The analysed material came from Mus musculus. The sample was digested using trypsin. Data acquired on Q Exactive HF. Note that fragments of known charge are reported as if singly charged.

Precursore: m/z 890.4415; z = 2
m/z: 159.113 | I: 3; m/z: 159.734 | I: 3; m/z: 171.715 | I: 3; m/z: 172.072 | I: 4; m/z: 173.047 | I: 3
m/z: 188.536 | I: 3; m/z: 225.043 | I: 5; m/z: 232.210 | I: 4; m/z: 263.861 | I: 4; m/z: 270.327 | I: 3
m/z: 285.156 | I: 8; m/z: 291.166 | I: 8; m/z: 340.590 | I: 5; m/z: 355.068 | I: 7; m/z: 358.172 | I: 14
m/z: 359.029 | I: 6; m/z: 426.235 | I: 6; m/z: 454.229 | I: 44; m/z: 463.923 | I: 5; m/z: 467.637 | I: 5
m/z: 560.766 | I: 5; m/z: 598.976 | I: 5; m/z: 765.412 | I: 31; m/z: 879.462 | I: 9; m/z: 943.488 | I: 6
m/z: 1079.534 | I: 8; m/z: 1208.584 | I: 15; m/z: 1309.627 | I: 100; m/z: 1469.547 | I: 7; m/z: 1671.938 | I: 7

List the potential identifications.
SVNGITEEANPTIYSGK
How sure: 0.99

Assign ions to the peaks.
291.166 = y3 | 454.229 = y4 | 765.412 = y7 | 879.462 = y8 | 1079.534 = y10 | 1208.584 = y11 | 1309.627 = y12 | 358.172 = b4 | 159.113 = a2 | 172.072 = int(NG) | 285.156 = int(NGI) | 426.235 = int(NPTI)